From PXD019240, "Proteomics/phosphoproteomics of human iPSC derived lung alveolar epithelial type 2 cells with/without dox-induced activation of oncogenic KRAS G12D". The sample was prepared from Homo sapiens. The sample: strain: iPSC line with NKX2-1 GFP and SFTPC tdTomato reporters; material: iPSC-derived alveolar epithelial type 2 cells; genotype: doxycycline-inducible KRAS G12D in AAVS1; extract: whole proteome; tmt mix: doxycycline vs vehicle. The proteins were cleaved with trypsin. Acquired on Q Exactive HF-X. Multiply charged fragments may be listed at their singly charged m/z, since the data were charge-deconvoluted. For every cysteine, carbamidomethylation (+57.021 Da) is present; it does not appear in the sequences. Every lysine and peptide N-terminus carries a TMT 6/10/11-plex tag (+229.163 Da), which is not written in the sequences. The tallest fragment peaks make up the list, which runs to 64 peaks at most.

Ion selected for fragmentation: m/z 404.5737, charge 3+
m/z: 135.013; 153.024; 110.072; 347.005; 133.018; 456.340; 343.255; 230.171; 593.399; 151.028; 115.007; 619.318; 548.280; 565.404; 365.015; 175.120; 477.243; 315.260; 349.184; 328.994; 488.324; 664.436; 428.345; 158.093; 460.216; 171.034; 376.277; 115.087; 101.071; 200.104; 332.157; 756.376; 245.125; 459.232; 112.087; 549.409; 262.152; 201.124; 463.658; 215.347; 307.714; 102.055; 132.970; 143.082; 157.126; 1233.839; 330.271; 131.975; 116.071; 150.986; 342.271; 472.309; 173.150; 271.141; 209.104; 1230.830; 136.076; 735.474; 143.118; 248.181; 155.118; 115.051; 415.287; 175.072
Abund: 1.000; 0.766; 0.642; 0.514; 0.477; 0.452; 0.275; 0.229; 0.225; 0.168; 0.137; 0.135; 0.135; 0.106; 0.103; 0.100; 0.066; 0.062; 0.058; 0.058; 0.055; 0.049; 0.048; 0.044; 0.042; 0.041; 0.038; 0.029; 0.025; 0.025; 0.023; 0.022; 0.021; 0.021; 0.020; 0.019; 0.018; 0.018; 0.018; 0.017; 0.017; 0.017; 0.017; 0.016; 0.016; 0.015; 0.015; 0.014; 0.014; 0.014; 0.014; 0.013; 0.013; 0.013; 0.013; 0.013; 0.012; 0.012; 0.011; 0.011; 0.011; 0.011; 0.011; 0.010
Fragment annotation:
175.12 y(1)
262.15 y(2)
349.18 y(3)
477.24 y(4)
548.28 y(5)
619.32 y(6)
756.38 y(7)
343.26 b(1)
456.34 b(2)
593.40 b(3)
664.44 b(4)
735.47 b(5)
158.09 y(1)-NH3
245.13 y(2)-NH3
332.16 y(3)-NH3
459.23 y(4)-H2O
460.22 y(4)-NH3
315.26 a(1)
428.35 a(2)
565.40 a(3)
271.14 internal AAQ
101.07 imm Q
110.07 imm H
112.09 imm R-NH3
230.17 cleaved tag
Top candidate: LLHAAQSSR
Match confidence: very strong, 99%
Chemical formula: C49[13C]4H91N16[15N]O15
Calculated monoisotopic mass: 1210.6985 Da
Mass error: +0.6 ppm
Bonds covered: 8 of 8
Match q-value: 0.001
Taxon: Homo sapiens